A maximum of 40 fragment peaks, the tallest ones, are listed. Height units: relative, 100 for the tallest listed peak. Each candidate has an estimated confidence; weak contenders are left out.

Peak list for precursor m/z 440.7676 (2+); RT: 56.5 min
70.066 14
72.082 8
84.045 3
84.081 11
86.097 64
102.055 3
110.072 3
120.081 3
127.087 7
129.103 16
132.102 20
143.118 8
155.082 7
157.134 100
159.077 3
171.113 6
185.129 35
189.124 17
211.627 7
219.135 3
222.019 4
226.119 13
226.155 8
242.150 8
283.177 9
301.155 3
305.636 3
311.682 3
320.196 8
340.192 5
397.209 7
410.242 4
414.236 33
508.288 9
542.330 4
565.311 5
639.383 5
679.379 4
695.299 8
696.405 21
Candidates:
1) ALGPKPQGL | 99%
PTMs: none
Elemental formula: C40H69N11O11
Theoretical neutral mass: 879.5178 Da
Backbone bonds with an ion: 6 of 8
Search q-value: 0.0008
From protein: Histone-lysine N-methyltransferase 2D (KMT2D, O14686)
Neutral mass: 879.521 Da
Stretches of unproven order: A1-L2, P6-Q7
Peak labels: y1 = 132.102 | y2 = 189.124 | y4 = 414.236 | y5 = 542.330 | y6 = 639.383 | y6(2+) = 320.196 | y7 = 696.405 | b2 = 185.129 | b3 = 242.150 | y2-H2O = 171.113 | y4-NH3 = 397.209 | y6-NH3(2+) = 311.682 | y7-NH3 = 679.379 | y7-NH3(2+) = 340.192 | a2 = 157.134 | int(GP-CO) = 127.087 | int(GP) = 155.082 | int(PQ) = 226.119 | int(PK) = 226.155 | int(GPK) = 283.177 | int(PKPQG) = 508.288 | P immonium = 70.066 | Q-NH3 immonium = 84.045 | K-NH3 immonium = 84.081 | L/I immonium = 86.097

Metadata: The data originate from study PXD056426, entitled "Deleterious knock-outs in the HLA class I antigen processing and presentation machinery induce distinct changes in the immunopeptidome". Sampled organism(s): Homo sapiens. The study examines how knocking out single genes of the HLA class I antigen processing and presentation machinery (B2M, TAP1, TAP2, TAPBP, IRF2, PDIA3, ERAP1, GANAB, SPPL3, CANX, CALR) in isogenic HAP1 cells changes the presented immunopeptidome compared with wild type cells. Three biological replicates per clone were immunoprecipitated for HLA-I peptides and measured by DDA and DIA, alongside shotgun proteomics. Conditions of this sample: strain: HAP1; material: cultured cells; extract: HLA class I immunopeptides (W6/32 immunoprecipitation). Was there a digestion step? No, the peptides were measured without protease treatment. Fragmentation: HCD; instrument: Q Exactive HF.